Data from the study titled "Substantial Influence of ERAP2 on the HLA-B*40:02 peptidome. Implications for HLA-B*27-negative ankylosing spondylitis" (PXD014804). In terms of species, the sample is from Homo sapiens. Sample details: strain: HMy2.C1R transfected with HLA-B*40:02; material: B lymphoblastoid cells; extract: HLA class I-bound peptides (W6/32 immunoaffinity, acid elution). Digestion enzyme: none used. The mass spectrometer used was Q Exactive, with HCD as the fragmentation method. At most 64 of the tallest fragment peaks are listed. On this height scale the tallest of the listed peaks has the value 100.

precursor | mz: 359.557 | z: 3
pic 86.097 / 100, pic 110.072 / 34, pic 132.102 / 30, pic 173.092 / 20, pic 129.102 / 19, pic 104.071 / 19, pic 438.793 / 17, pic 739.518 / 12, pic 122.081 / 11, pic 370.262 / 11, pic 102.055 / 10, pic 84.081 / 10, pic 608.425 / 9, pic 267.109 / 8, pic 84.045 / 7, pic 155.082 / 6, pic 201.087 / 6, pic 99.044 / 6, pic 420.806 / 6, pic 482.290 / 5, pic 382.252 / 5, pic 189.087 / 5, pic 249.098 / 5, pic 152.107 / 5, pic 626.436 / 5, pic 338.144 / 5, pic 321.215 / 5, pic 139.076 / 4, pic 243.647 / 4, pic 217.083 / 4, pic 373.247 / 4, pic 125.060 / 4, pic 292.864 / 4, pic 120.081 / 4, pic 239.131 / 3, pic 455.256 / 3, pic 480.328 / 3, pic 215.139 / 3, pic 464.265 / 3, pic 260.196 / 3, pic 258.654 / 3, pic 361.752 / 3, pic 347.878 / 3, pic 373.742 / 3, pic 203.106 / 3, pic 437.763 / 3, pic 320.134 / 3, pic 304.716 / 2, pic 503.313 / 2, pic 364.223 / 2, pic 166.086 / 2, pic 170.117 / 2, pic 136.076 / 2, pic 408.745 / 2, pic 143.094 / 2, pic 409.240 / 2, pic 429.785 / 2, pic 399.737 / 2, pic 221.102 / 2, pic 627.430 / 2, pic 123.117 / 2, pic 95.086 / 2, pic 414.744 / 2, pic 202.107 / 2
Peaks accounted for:
84.045 → Imm-E-18
84.081 → Imm-K-17
86.097 → Imm-L/I
102.055 → Imm-E
110.072 → Imm-H
132.102 → y_1
173.092 → a_2
201.087 → b_2
249.098 → internal-EH-18
260.196 → y_2
267.109 → internal-EH
292.864 → y_7^3
320.134 → b_3-18
338.144 → b_3
361.752 → y_6-17^2
370.262 → y_6^2
409.240 → b_7^2
438.793 → y_7^2
480.328 → internal-PRLL
503.313 → y_8^2
608.425 → internal-PRLLK
739.518 → y_6
Putative IDs:
#1 AEHPRLLKL | very strong, 99%
Monoisotopic mass: 1075.6502 Da
Share of listed intensity explained: 63%
Cleavages seen: 5 of 8
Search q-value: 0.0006
From protein: N-acetylgalactosamine kinase (GALK2, Q01415)
Position in protein: 14-22
Observed mass: 1075.649 Da
Residues the ladder does not order: P4-L7